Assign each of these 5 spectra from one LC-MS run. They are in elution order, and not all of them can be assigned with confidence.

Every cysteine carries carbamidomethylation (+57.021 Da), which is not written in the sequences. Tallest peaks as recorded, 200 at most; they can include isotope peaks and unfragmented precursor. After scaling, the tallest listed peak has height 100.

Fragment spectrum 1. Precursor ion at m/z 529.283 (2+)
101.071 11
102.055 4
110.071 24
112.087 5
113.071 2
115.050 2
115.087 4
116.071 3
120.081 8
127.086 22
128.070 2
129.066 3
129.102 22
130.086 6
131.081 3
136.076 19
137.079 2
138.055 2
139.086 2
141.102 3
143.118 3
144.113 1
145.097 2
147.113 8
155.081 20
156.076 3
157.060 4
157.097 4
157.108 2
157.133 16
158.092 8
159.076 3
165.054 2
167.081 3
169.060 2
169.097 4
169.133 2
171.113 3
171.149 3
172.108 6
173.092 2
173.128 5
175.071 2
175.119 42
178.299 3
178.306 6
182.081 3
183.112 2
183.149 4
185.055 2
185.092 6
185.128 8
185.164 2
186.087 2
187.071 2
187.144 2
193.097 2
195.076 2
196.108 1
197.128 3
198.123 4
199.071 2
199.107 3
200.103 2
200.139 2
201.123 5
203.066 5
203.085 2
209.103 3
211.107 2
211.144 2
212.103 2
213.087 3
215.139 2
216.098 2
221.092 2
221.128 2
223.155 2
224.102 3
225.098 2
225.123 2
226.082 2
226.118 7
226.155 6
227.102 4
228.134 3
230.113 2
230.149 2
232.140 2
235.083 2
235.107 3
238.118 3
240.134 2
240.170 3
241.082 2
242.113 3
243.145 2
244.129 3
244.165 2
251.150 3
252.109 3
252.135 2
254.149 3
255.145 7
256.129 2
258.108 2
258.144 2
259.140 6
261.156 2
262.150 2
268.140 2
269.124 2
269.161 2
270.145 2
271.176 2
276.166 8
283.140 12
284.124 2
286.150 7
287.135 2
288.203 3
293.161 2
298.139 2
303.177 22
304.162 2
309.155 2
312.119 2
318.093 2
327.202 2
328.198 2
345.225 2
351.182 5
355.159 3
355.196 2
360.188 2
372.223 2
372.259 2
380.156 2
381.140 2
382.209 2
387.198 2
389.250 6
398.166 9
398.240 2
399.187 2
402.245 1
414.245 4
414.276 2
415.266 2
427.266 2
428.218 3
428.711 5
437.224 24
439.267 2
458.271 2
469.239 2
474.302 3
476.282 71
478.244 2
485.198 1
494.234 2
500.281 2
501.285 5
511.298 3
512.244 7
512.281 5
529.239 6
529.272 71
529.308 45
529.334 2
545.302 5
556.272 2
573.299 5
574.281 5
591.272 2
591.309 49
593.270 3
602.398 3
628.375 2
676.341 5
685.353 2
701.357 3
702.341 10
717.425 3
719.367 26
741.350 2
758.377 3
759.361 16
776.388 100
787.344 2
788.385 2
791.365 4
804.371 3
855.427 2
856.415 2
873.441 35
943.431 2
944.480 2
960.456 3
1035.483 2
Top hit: LAPGQN[Deamidated]SITR
Confidence: very high
Share of listed intensity explained: 50%
Organism: Scylla paramamosain
Peak identities: 776.388: y7, 476.282: y4, 591.309: y5, 175.119: y1, 873.441: y8, 719.367: y6, 437.224: y8²⁺, 127.086: internal-PG-CO, 155.081: internal-PG, 759.361: y7-NH3, 157.133: a2, 283.140: internal-PGQ, 101.071: immonium Q, 702.341: y6-NH3, 398.166: internal-PGQN[Deamidated], 158.092: y1-NH3, 276.166: y2, 185.128: b2, 226.118: internal-APG, 259.140: y2-NH3, 389.250: y3, 173.128: internal-SI-CO, 351.182: y6-H2O²⁺, 428.711: y8-NH3²⁺, 574.281: y5-NH3, 573.299: y5-H2O, 203.066: internal-N[Deamidated]S, 201.123: internal-SI, 112.087: immonium R-NH3, 169.097: internal-AP, 141.102: internal-AP-CO, 428.218: y8-H2O²⁺, 758.377: y7-H2O, 701.357: y6-H2O, 197.128: internal-IT-H2O, 215.139: internal-IT, 372.223: y3-NH3, 183.112: internal-SI-H2O, 186.087: internal-GQ, 856.415: y8-NH3, 855.427: y8-H2O, 175.071: internal-N[Deamidated]S-CO, 187.144: internal-IT-CO, 944.480: y9, 185.055: internal-N[Deamidated]S-H2O, 458.271: y4-H2O, 360.188: y6²⁺, 157.108: y1-H2O, 485.198: internal-PGQN[Deamidated]S

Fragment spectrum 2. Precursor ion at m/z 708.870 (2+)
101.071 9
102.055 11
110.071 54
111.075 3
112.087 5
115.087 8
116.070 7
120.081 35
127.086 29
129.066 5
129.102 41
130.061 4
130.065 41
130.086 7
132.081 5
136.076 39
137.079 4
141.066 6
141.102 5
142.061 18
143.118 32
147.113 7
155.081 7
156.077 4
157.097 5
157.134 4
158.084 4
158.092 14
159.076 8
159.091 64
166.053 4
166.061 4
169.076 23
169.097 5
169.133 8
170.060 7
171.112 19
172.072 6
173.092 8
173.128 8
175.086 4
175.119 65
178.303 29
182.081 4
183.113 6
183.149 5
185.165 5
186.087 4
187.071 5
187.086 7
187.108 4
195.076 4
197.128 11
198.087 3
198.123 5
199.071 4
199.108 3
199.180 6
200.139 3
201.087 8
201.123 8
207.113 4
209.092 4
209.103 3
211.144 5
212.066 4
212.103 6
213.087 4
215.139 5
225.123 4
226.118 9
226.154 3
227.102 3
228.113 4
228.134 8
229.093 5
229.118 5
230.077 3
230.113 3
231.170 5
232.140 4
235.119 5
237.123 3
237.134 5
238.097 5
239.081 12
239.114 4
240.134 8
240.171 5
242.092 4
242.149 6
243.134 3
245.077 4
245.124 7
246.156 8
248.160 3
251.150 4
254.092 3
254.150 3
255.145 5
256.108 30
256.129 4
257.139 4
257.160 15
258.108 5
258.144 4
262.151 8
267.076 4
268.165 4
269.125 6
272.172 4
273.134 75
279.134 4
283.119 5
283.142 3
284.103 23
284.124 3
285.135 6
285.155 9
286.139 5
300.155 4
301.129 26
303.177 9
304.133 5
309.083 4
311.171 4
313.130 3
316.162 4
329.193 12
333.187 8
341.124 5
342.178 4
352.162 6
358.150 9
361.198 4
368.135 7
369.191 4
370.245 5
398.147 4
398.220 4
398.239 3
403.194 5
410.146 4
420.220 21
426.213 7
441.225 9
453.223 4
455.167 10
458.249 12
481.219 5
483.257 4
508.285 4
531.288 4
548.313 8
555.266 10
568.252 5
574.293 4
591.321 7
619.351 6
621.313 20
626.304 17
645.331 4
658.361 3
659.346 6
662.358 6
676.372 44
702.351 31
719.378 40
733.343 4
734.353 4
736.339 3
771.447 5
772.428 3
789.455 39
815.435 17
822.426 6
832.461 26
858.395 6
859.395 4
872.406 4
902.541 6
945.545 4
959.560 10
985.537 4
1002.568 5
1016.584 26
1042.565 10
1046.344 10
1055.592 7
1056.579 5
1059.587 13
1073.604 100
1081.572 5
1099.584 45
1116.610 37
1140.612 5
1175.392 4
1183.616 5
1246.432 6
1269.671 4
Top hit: NWGGGLLGAK[Carbamyl]SASR
Confidence: high
Share of listed intensity explained: 32%
Peak identities: 273.134: a2, 175.119: y1, 159.091: immonium W, 1099.584: y12-NH3, 719.378: y7, 1116.610: y12, 702.351: y7-NH3, 832.461: y8, 301.129: b2, 284.103: b2-NH3, 420.220: y4, 815.435: y8-NH3, 158.092: y1-NH3, 1059.587: y11, 1042.565: y11-NH3, 455.167: b5-NH3, 358.150: b3, 285.155: internal-GGGL, 333.187: y3, 262.151: y2, 228.134: internal-GGL, 591.321: y5, 245.124: y2-NH3, 172.072: internal-GGG, 242.149: internal-LGA, 662.358: y6, 1002.568: y10, 283.119: b2-H2O, 112.087: immonium R-NH3, 568.252: b6-NH3, 403.194: y4-NH3, 341.124: b3-NH3, 398.147: b4-NH3, 945.545: y9, 985.537: y10-NH3, 574.293: y5-NH3, 645.331: y6-NH3, 316.162: y3-NH3

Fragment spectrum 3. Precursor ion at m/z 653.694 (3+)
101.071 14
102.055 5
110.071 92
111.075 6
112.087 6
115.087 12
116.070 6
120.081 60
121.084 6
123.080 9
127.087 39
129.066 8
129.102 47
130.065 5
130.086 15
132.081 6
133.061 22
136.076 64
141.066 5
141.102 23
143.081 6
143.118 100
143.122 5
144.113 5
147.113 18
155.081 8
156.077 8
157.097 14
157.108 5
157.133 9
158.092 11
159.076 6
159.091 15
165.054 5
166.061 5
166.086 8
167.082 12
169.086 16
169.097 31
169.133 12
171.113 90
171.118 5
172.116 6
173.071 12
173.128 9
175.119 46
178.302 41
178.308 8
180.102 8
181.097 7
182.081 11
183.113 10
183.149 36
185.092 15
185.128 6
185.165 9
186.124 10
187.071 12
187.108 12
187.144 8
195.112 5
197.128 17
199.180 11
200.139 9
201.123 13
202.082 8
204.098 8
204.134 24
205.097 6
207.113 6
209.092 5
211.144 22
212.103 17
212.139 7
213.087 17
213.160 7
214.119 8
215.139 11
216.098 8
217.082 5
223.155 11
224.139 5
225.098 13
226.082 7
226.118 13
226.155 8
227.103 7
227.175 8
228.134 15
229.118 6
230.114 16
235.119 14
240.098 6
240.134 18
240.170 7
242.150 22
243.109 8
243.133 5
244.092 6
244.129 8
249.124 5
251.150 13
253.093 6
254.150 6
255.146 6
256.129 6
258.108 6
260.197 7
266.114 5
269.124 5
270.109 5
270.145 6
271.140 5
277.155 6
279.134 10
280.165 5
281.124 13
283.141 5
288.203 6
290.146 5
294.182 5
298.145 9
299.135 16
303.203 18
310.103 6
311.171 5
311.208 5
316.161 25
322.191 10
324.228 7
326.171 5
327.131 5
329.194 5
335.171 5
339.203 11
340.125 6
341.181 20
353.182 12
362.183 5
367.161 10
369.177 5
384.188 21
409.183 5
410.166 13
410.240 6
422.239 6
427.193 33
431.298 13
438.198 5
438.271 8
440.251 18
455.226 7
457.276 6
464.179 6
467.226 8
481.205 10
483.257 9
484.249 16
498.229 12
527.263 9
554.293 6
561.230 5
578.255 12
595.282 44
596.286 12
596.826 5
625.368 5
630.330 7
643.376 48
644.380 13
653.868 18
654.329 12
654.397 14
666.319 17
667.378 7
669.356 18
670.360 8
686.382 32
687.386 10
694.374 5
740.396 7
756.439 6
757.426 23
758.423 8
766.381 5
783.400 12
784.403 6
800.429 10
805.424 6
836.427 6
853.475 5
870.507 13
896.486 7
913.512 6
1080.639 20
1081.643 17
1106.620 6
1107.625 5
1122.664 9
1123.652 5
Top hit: unidentified

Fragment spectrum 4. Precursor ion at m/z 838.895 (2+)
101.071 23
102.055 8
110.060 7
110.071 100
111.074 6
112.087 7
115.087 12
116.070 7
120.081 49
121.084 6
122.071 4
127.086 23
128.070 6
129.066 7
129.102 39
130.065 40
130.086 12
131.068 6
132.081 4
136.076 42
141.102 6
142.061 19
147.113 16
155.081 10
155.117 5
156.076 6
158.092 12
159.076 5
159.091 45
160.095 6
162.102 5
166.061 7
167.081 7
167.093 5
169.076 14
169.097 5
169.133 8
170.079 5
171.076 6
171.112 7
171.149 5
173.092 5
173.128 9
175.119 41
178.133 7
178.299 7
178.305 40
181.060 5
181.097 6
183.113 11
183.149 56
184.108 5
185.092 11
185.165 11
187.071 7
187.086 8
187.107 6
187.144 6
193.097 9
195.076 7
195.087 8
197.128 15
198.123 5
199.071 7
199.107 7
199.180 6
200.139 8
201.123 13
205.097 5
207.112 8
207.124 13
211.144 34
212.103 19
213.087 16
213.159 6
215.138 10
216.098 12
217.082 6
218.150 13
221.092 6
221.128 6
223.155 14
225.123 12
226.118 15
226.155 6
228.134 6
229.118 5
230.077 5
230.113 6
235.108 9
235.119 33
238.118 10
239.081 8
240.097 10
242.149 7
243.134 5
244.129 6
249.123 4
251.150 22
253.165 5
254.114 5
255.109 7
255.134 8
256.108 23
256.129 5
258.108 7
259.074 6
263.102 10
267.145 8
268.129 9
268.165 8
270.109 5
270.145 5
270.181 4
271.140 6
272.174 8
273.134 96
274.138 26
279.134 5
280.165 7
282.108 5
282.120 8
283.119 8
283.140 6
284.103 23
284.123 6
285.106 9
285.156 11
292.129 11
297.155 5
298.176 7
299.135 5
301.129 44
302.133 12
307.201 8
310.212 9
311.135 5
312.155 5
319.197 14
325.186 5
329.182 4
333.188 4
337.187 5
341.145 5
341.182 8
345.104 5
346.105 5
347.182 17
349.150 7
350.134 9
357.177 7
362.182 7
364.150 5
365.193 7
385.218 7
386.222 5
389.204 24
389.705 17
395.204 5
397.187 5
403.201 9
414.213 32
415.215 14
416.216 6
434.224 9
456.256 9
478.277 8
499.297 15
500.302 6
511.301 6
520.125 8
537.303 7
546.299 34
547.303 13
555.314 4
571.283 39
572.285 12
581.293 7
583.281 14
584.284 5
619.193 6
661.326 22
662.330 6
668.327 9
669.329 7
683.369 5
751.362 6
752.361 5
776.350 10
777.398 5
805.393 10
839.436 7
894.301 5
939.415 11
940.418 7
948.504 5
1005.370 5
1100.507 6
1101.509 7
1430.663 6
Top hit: NWLVGYQM[Oxidation]SFDTAK picked at isotope +1
Confidence: moderate
Peak identities: 273.134: a2, 120.081: immonium F, 159.091: immonium W, 301.129: b2, 136.076: immonium Y, 129.102: y1-H2O, 414.213: b3, 274.138: a2 M+1, 284.103: b2-NH3, 101.071: immonium Q, 147.113: y1, 415.215: b3 M+1, 319.197: y3, 218.150: y2, 201.123: y2-NH3, 302.133: b2 M+1, 130.086: y1-NH3, 434.224: y4, 285.106: b2-NH3 M+1, 350.134: internal-SFD, 668.327: y6, 200.139: y2-H2O, 283.119: b2-H2O, 669.329: y6 M+1, 349.150: internal-GYQ, 581.293: y5, 751.362: y7-CH4SO, 160.095: immonium W M+1, 416.216: y4-H2O, 121.084: immonium F M+1, 752.361: y7-CH4SO M+1, 397.187: b3-NH3, 364.150: internal-FDT, 270.181: internal-LVG

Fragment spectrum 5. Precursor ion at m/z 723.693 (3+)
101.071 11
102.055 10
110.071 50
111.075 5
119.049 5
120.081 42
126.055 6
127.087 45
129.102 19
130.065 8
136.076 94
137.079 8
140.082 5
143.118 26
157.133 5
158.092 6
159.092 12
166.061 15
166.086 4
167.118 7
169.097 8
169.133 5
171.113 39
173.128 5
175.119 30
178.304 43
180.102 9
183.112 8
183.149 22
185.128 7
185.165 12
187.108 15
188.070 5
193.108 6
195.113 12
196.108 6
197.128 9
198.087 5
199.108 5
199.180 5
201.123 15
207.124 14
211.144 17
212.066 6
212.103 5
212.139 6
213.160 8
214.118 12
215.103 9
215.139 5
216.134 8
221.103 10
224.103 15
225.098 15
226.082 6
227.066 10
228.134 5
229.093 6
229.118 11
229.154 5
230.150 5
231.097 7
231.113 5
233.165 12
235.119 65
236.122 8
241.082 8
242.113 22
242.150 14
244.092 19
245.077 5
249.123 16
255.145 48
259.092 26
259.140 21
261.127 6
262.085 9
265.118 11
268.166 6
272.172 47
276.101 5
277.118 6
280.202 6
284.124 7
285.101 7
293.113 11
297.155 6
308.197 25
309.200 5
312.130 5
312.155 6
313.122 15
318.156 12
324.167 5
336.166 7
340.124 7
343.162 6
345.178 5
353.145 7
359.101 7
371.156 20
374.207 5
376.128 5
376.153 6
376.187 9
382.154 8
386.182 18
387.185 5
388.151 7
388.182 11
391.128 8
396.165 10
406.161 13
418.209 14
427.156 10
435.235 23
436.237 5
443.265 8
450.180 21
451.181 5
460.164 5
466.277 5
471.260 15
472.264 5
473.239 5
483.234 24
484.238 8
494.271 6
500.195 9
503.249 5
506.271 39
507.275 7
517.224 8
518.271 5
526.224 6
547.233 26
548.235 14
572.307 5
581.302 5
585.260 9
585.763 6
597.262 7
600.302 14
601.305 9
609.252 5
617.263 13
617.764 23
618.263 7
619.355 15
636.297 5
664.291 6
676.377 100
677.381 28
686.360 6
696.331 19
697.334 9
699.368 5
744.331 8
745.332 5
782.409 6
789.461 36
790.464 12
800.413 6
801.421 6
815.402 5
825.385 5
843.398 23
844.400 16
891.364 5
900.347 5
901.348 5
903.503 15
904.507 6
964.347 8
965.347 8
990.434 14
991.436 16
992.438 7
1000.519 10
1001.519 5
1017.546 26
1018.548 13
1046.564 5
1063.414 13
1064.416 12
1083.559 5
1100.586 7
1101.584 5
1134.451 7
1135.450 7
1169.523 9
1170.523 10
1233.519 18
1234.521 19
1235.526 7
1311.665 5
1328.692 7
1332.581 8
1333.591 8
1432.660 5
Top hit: SK[Carbamyl]EEFIDLM[Oxidation]NNLGLAYPR
Confidence: high
Share of listed intensity explained: 33%
Organism: Scylla paramamosain
Peak identities: 676.377: y6, 136.076: immonium Y, 255.145: y2-NH3, 272.172: y2, 120.081: immonium F, 506.271: y4, 789.461: y7, 175.119: y1, 677.381: y6 M+1, 1017.546: y9, 435.235: y3, 242.113: b2-NH3, 259.140: b2, 371.156: b3-NH3, 903.503: y8, 619.355: y5, 242.150: internal-GLA, 418.209: y3-NH3, 1018.548: y9 M+1, 406.161: internal-EEF, 790.464: y7 M+1, 388.182: b3, 102.055: immonium E, 1000.519: y9-NH3, 376.187: internal-FID, 500.195: b4-NH3, 137.079: immonium Y M+1, 517.224: b4, 1328.692: y12-CH4SO, 1100.586: y10-CH4SO, 507.275: y4 M+1, 388.151: internal-EEF-H2O, 664.291: b5, 158.092: y1-NH3, 904.507: y8 M+1, 376.153: internal-DLM[Oxidation], 503.249: b8²⁺, 376.128: internal-M[Oxidation]NN, 1101.584: y10-CH4SO M+1, 436.237: y3 M+1, 636.297: a5, 1001.519: y9-NH3 M+1

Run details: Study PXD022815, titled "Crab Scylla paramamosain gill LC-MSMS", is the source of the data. The origin of the sample is Scylla paramamosain. The protease used was trypsin. Measured on Orbitrap Fusion Lumos (HCD).